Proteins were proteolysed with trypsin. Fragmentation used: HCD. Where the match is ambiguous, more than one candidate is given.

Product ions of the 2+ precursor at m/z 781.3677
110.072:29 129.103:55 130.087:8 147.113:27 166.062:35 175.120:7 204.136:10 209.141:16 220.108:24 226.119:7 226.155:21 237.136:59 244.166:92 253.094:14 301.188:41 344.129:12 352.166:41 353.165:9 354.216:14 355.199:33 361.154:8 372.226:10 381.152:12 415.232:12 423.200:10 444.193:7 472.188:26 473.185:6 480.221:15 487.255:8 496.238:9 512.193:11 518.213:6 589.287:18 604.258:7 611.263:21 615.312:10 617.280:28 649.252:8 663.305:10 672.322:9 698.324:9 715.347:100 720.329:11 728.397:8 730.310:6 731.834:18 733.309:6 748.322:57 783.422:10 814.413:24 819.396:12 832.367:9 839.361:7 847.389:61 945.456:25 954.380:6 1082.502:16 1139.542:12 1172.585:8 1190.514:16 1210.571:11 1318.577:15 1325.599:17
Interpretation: VHDAGHMVPMDQPK
How sure: 99%
PTMs: none | Mass error: +2.0 ppm | Matched intensity: 75% | Bonds covered: 12 of 13 | Measured neutral mass: 1560.721 Da | Residues the ladder does not order: P9-M10
Assigned peaks: y1 (147.113) | y2 (244.166) | y3 (372.226) | y4 (487.255) | y6 (715.347) | y7 (814.413) | y8 (945.456) | y10 (1139.542) | y11 (1210.571) | y12 (1325.599) | y12(2+) (663.305) | y13(2+) (731.834) | b2 (237.136) | b3 (352.166) | b4 (423.200) | b5 (480.221) | b6 (617.280) | b7 (748.322) | b8 (847.389) | b11 (1190.514) | b12 (1318.577) | y1-18 (129.103) | y1-17 (130.087) | y2-18 (226.155) | y3-18 (354.216) | y3-17 (355.199) | y6-17 (698.324) | b7-18 (730.310) | a2 (209.141) | a6 (589.287) | a7 (720.329) | a8 (819.396) | int. QP (226.119) | int. HD (253.094) | int. PMD (344.129) | int. HDAG (381.152) | int. PMDQ (472.188) | Imm-H (110.072)